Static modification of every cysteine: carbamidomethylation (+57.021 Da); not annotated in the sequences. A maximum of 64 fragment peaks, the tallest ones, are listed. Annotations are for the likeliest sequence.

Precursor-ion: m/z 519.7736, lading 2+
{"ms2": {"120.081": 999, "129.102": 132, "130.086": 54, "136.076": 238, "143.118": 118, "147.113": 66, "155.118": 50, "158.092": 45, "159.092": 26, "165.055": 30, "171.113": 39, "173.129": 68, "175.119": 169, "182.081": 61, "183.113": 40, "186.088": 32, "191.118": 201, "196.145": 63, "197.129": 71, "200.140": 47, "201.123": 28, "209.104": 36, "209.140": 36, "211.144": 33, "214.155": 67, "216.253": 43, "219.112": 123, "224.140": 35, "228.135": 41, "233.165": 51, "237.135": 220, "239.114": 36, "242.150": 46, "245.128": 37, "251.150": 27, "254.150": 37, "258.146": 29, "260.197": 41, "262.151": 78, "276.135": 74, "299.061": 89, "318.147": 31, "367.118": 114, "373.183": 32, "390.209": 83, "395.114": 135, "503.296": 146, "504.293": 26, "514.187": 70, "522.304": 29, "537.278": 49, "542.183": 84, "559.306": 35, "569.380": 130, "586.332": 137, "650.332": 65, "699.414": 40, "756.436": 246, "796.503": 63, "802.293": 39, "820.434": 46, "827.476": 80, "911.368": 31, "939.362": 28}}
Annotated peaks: imm(F) (120.081) | y1-NH3 (158.092) | y1 (175.119) | a2 (191.118) | b2 (219.112) | internal AGL (242.150) | y2-NH3 (245.128) | y2 (262.151) | b3 (276.135) | internal GLM[Oxidation] (318.147) | y3-NH3 (373.183) | y3 (390.209) | y4 (503.296) | y5-CH4SO (586.332) | y5 (650.332) | y6-CH4SO (699.414) | y7-CH4SO (756.436) | y7 (820.434) | y8-CH4SO (827.476)
Peptide matches:
* FAGLM[Oxidation]LQSR (0.99)
Chemical formula: C45H75N13O13S | Calculated monoisotopic mass: 1037.5328 Da | Precursor mass error: -0.1 ppm | Matched intensity: 49% | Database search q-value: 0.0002 | Source protein: Periplasmic chaperone PpiD (ppiD, B4EU57) | Organism: Proteus mirabilis | Residues whose order the peaks leave open: F1-A2

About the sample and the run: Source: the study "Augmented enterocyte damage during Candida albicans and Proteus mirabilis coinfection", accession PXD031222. The study's record names Candida albicans and Proteus mirabilis HI4320. Recorded for this sample: strain: HI4320; medium: KBM cell culture medium; treatment: none (unconditioned medium); time: 5 h. The peptides come from proteins digested with trypsin. Instrument of acquisition: Q Exactive HF.